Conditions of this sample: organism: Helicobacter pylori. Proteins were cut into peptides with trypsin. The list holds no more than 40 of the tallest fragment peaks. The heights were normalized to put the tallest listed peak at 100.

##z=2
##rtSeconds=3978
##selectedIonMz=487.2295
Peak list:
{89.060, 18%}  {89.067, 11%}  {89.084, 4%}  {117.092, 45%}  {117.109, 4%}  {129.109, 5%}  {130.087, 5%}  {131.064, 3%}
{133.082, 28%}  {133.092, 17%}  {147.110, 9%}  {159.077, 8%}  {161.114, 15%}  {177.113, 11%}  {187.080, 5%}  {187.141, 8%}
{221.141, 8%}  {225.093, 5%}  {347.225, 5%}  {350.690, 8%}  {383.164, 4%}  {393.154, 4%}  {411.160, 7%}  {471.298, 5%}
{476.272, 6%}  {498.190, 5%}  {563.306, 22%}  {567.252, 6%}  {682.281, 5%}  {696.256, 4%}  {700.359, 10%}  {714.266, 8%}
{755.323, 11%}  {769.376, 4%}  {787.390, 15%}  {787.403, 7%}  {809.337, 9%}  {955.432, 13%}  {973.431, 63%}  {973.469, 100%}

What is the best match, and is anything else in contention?
DASHSESLK [0.99]

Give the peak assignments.
130.087 is y1-NH3, 147.110 is y1, 159.077 is a2, 347.225 is y3, 350.690 is y6 2+, 383.164 is a4, 393.154 is b4-H2O, 411.160 is b4, 476.272 is y4, 498.190 is b5, 563.306 is y5, 696.256 is b7-H2O, 700.359 is y6, 714.266 is b7, 769.376 is y7-H2O, 787.390 is y7, 809.337 is b8-H2O